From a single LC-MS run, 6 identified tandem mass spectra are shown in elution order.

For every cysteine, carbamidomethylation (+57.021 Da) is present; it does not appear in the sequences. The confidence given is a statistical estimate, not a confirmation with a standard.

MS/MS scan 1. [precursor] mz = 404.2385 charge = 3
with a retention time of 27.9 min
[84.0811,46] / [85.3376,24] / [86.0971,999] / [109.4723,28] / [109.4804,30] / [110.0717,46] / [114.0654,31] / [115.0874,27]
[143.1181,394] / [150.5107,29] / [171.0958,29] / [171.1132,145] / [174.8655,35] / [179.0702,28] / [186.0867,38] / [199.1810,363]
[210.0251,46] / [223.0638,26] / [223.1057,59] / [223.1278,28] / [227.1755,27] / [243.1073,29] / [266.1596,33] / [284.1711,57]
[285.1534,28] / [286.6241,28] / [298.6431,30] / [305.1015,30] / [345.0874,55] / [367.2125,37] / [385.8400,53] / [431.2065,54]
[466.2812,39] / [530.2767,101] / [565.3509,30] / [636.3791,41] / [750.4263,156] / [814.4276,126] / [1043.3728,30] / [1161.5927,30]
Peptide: LLGLGGAVVM(+15.99)HK
Est. probability: 0.90
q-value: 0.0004
Source protein: DUF2433 domain-containing protein (SMACR_00681, A0A8S8ZWR2)
Ions assigned:
84.0811	immonium K-NH3
86.0971	immonium L/I
110.0717	immonium H
143.1181	int LG-CO
171.1132	int LG
186.0867	int GGA
199.1810	a2+
227.1755	b2+
266.1596	y2-H2O+
284.1711	y2+
285.1534	int GLGG
431.2065	y3+
466.2812	y4-CH4SO+
530.2767	y4+
636.3791	y6-CH4SO+
750.4263	y8-CH4SO+
814.4276	y8+

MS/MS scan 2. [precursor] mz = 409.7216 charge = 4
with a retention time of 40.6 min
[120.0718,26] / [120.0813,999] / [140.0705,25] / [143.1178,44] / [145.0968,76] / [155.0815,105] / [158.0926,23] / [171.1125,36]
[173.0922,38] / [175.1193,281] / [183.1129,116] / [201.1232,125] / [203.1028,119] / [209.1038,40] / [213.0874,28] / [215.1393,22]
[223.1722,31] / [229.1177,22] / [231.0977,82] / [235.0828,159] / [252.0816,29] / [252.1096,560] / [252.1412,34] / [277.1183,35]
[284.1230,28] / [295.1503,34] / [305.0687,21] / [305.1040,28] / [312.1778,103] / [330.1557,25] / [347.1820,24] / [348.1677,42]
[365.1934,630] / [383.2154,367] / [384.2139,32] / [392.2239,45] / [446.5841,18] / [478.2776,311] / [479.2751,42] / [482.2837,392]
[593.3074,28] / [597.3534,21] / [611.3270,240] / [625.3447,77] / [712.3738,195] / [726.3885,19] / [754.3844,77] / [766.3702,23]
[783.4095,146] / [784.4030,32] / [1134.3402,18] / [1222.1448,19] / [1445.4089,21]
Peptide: NHLLFEVATEVAHR
Est. probability: 0.99
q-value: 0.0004
Source protein: Glycogen [starch] synthase (SMACR_06646, A0A8S8ZZL8)
Ions assigned:
120.0813	immonium F
143.1178	int VA-CO
145.0968	int AT-CO
155.0815	int AT-H2O
158.0926	y1-NH3+
171.1125	int VA
173.0922	int AT
175.1193	y1+
201.1232	int EV-CO
203.1028	int TE-CO
209.1038	int AH
213.0874	int TE-H2O
229.1177	int EV
231.0977	int TE
235.0828	b2-NH3+
252.1096	b2+
277.1183	int FE
295.1503	y2-NH3+
312.1778	y2+
347.1820	b3-H2O+
348.1677	b3-NH3+
365.1934	b3+
383.2154	y3+
478.2776	b4+
482.2837	y4+
597.3534	a5+
611.3270	y5+
625.3447	b5+
712.3738	y6+
726.3885	a6+
754.3844	b6+
783.4095	y7+

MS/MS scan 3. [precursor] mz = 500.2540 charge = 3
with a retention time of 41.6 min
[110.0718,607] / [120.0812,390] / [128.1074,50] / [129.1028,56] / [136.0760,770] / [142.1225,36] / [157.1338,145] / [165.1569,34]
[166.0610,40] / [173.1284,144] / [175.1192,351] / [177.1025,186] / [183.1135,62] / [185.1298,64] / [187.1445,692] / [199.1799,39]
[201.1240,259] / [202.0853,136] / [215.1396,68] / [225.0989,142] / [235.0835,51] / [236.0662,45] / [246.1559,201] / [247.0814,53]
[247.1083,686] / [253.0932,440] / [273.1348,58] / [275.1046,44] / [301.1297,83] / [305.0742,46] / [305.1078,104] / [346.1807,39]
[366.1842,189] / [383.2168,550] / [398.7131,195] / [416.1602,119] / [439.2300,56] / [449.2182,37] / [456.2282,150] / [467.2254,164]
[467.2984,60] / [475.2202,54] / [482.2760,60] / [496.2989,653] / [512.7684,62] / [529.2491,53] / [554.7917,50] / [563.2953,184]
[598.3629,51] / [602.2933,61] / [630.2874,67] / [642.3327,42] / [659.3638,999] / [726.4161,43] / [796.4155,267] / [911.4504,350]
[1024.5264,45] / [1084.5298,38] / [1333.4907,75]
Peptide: (-17.03)-QYVTLDHYIHAR
Est. probability: 0.99
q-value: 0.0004
Source protein: Importin N-terminal domain-containing protein (SMACR_00993, A0A8S8ZHG6)
Ions assigned:
110.0718	immonium H
136.0760	immonium Y
173.1284	int VT-CO
175.1192	y1+
183.1135	int VT-H2O
187.1445	int TL-CO
201.1240	int VT
215.1396	int TL
225.0989	int DH-CO
246.1559	y2+
247.1083	a2+
253.0932	int DH
273.1348	int HY-CO
275.1046	b2+
301.1297	int HY
346.1807	a3+
366.1842	y3-NH3+
383.2168	y3+
398.7131	y6++
416.1602	int DHY
456.2282	y7++
467.2254	int TLDH
475.2202	b4+
496.2989	y4+
512.7684	y8++
563.2953	y9++
642.3327	y5-NH3+
659.3638	y5+
796.4155	y6+
911.4504	y7+
1024.5264	y8+

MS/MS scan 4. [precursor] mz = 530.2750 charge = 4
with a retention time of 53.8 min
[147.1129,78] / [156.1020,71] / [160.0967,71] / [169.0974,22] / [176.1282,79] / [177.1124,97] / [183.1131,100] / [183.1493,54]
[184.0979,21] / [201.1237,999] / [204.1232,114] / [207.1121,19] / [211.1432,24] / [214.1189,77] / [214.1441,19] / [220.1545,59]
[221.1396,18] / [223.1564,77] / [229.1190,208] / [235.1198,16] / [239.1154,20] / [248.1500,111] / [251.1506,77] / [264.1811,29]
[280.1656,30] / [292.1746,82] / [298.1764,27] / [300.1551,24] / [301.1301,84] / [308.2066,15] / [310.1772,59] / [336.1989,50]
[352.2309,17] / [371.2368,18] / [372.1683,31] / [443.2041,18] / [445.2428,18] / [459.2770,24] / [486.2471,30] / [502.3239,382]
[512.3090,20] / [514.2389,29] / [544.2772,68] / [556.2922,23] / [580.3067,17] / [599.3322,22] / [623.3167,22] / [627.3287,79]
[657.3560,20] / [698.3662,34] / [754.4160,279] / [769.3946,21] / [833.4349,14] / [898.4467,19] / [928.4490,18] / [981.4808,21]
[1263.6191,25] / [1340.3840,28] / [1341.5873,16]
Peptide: DLAAAYHLAAETHPLSFYK
Est. probability: 0.90
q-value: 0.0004
Source protein: PWWP domain-containing protein (SMACR_04341, A0A8S9A1I4)
Ions assigned:
147.1129	y1+
183.1493	int PL-CO
201.1237	a2+
211.1432	int PL
214.1189	int AAA
223.1564	int HL-CO
229.1190	b2+
235.1198	int HP
239.1154	int TH
251.1506	int HL
280.1656	int PLS-H2O
298.1764	int PLS
300.1551	b3+
301.1301	int YH
310.1772	y2+
372.1683	int AYH
443.2041	int AAYH
445.2428	int PLSF
544.2772	y4+
623.3167	y11-H2O++
657.3560	y5+
754.4160	y6+
1263.6191	y11+

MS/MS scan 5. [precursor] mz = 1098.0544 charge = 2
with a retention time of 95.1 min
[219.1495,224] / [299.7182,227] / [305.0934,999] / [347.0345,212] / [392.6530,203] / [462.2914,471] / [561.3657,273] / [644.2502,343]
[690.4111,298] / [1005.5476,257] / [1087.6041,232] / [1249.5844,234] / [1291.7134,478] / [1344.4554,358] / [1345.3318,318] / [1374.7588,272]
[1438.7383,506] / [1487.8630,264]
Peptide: DADDNLLM(+15.99)GFNAVLEVLTTK
Est. probability: 0.90
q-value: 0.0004
Source protein: Protein transport protein SEC23 (SMACR_04008, A0A8S8ZPE0)
Ions assigned:
462.2914	y4+
561.3657	y5+
644.2502	b6+
690.4111	y6+
1291.7134	y12+
1374.7588	y13-CH4SO+
1438.7383	y13+

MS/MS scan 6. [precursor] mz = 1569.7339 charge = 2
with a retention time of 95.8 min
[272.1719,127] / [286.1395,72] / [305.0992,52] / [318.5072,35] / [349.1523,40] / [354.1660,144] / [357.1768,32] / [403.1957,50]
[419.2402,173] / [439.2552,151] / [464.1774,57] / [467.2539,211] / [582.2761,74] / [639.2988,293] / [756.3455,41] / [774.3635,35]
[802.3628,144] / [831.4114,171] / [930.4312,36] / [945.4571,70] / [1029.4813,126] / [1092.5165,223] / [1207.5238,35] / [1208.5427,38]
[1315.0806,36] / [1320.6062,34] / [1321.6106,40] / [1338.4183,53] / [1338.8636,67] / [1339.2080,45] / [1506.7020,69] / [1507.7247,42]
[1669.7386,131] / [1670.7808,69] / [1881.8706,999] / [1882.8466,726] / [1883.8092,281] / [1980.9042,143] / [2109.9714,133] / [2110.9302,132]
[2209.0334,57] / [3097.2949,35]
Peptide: (-17.03)-QEIIDGYQVEVPDYWLDFNPWEFPR
Est. probability: 0.99
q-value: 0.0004
Source protein: Alpha-1,4 glucan phosphorylase (SMACR_09126, A0A8S8ZGG3)
Ions assigned:
272.1719	y2+
286.1395	int IDG
349.1523	int GYQ
354.1660	b3+
357.1768	int QVE
419.2402	y3+
439.2552	a4+
464.1774	int DGYQ
467.2539	b4+
582.2761	b5+
639.2988	b6+
774.3635	a7+
802.3628	b7+
831.4114	y6+
930.4312	b8+
945.4571	y7+
1029.4813	b9+
1092.5165	y8+
1506.7020	y11+
1881.8706	y14+
1980.9042	y15+
2109.9714	y16+
2209.0334	y17+

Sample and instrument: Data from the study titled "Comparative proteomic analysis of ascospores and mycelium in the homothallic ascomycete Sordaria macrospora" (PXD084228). Species of origin: Sordaria macrospora. Mycelium (liquid SWG, 4 days) or ascospores (solid SWG, 9-12 days) ground in liquid nitrogen, lysed; 12% SDS-PAGE lanes cut into 6 slices, in-gel digestion, C18 STAGE tips; nanoLC C18 on Q Exactive HF, data-dependent top-10 HCD. Digestion was done with trypsin. The measurements used Q Exactive HF as the mass spectrometer and HCD for fragmentation.